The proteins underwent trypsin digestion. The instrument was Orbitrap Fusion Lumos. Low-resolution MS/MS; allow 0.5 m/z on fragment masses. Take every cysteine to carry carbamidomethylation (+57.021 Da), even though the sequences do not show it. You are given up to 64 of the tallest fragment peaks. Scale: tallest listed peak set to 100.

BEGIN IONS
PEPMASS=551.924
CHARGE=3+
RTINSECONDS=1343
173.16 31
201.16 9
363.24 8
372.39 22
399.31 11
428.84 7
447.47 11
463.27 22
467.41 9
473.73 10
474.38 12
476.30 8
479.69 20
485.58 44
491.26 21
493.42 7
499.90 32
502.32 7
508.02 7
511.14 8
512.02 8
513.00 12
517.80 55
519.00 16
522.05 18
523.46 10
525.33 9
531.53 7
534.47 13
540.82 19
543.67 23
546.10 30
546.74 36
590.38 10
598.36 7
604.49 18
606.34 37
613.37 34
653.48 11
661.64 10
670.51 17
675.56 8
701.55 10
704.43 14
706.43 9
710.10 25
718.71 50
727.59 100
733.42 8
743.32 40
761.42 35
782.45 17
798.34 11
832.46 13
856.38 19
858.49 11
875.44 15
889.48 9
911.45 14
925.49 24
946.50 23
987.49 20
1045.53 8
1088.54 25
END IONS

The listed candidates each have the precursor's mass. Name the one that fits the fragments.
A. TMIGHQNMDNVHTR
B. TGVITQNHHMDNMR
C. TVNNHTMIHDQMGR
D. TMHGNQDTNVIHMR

C, peptide TVNNHTMIHDQMGR. Ion types: b and y; matched: 3 for A, 0 for B, 16 for C and 4 for D.

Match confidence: secure
Peak labels:
363.24: y_3
491.26: y_4
606.34: y_5
743.32: y_6
372.39: y_6 2+
856.38: y_7
428.84: y_7 2+
987.49: y_8
1088.54: y_9
613.37: y_10 2+
670.51: y_11 2+
727.59: y_12 2+
485.58: y_12 3+
201.16: b_2
798.34: b_7
911.45: b_8
604.49: y_10-H2O 2+
173.16: a_2
447.47: b_8-H2O 2+ or y_11 3+
546.10: p-H2O 3+